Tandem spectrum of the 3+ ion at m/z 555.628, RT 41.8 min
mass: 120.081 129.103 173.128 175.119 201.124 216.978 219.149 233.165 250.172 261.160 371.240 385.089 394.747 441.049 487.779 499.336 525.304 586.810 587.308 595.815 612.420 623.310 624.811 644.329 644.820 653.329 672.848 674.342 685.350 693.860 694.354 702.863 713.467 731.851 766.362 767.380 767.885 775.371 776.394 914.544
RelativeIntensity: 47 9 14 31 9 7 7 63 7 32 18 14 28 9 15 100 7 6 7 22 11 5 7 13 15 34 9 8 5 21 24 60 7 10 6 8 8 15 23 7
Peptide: LFVDTDADTRLSRR [very high, 99%]
Mods: none
Formula: C70H117N23O24
Monoisotopic mass: 1663.8642 Da
Intensity explained: 65%
Cleavages seen: 7 of 13
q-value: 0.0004
Protein match: Uridine-cytidine kinase 2 (Uck2, Q99PM9)
Protein positions: 153-166
Taxon: Mus musculus
Measured neutral mass: 1663.862 Da
Fragment ions:
120.081 immonium F
173.128 internal-LS-CO
175.119 y1+
201.124 internal-LS
233.165 a2+
261.160 b2+
371.240 internal-TRL
394.747 y6++
487.779 y8++
586.810 y10-H2O++
587.308 y10-NH3++
595.815 y10++
644.329 y11-H2O++
644.820 y11-NH3++
653.329 y11++
693.860 y12-H2O++
694.354 y12-NH3++
702.863 y12++
767.885 y13-NH3++
776.394 y13++

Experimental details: The sample was obtained from Mus musculus. The digest was prepared with trypsin. Instrument used: Q Exactive HF-X. Fragmentation used: HCD.